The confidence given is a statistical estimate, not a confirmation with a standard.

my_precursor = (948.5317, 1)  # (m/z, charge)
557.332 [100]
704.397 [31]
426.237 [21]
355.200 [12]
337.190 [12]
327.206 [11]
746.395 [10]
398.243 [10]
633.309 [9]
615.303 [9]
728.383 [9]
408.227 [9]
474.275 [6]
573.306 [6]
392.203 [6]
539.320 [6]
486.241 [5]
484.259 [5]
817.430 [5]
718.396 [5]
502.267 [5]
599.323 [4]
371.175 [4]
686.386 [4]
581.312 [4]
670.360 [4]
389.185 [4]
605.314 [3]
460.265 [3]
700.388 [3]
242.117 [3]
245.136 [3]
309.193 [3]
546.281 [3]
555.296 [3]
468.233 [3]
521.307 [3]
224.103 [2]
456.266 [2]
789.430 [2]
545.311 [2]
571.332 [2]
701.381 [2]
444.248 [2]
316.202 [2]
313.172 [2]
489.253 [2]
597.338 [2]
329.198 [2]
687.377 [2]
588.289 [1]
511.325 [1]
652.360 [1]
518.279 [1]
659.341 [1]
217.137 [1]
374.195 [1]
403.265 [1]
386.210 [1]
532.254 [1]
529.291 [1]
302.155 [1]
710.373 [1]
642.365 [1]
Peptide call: MLFPGSIAL [0.99]
Precursor mass error: +9.9 ppm
Bonds covered: 7 of 8
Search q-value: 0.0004
Protein: Microtubule-associated protein RP/EB family member 1 (MAPRE1, Q15691)
Location: 50-58
Neutral mass: 947.524 Da
Annotation:
- y4, 403.265
- y5, 460.265
- y6, 557.332
- y7, 704.397
- b2, 245.136
- b3, 392.203
- b4, 489.253
- b5, 546.281
- b6, 633.309
- b7, 746.395
- b8, 817.430
- y6-H2O, 539.320
- y7-H2O, 686.386
- b6-H2O, 615.303
- b7-H2O, 728.383
- a2, 217.137
- a5, 518.279
- a6, 605.314
- a7, 718.396
- a8, 789.430
- int(PGS-H2O), 224.103
- int(PGS), 242.117
- int(FPG), 302.155
- int(PGSI), 355.200
- int(FPGS), 389.185
- int(PGSIA), 426.237

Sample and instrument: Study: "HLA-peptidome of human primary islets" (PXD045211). The sample material stems from Homo sapiens. The sample: material: pancreatic islets; clinical group: non-diabetic donor; treatment: none (untreated); extract: HLA class I-bound peptides (W6/32 immunoprecipitation). Prep note: protease digestion skipped. Acquired on timsTOF SCP.